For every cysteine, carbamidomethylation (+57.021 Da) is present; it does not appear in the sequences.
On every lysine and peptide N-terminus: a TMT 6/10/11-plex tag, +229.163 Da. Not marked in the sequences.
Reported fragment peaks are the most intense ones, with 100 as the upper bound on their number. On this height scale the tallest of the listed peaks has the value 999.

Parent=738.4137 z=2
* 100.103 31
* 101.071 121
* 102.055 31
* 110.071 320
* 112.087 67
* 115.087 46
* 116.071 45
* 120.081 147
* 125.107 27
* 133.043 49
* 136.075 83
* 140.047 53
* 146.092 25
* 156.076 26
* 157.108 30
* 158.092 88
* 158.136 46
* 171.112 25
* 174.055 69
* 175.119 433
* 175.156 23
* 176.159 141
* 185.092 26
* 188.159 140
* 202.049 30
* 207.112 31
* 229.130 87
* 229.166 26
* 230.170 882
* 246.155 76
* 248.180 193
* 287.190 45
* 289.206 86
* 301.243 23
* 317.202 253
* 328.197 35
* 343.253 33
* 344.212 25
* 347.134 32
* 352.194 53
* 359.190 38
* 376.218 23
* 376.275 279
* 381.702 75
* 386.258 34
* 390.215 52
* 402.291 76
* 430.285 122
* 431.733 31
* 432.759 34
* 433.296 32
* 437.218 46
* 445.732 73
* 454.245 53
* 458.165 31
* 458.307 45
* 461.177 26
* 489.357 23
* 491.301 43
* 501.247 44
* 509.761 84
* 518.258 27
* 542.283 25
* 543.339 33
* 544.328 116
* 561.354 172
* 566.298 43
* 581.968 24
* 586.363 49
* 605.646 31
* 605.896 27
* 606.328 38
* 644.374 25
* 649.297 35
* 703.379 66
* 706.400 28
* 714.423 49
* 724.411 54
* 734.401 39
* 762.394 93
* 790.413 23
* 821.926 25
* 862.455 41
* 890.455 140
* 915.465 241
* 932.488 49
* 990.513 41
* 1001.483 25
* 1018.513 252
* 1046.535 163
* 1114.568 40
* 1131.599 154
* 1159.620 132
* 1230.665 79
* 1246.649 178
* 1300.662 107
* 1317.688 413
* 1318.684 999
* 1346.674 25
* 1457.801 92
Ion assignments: 175.119 = y1+, 246.155 = y2+, 458.307 = y4+, 586.363 = y5+, 714.423 = y6+, 932.488 = y7+, 1046.535 = y8+, 1159.620 = y9+, 317.202 = b1+, 430.285 = b2+, 544.328 = b3+, 762.394 = b4+, 890.455 = b5+, 1018.513 = b6+, 1131.599 = b7+, 1230.665 = b8+, 157.108 = y1-H2O+, 158.092 = y1-NH3+, 229.130 = y2-NH3+, 328.197 = y3-NH3+, 915.465 = y7-NH3+, 1001.483 = b6-NH3+, 1114.568 = b7-NH3+, 289.206 = a1+, 402.291 = a2+, 734.401 = a4+, 862.455 = a5+, 990.513 = a6+, 461.177 = internal-NW[Dioxidation]Q, 101.071 = imm Q, 112.087 = imm R-NH3, 230.170 = cleaved tag
Call: SINW[Dioxidation]QQLVAR (highly likely, 90%)
Mods: dioxidation on W4 | Elemental formula: C62[13C]4H107N18[15N]O19 | Share of listed intensity explained: 44% | Bonds covered: 9 of 9 | Precursor neutral mass: 1474.813 Da | Order not fixed by the main ion series: none

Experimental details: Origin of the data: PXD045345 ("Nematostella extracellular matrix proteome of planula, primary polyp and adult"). The biological material was derived from Nematostella vectensis. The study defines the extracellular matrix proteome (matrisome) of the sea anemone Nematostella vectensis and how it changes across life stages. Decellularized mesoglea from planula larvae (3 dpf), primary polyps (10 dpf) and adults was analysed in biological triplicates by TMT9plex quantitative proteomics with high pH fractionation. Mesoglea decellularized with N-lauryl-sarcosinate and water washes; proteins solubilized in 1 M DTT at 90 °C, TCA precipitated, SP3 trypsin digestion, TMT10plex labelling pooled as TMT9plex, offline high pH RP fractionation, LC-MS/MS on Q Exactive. Proteolytic enzyme: trypsin. Mass spectrometer used: Q Exactive.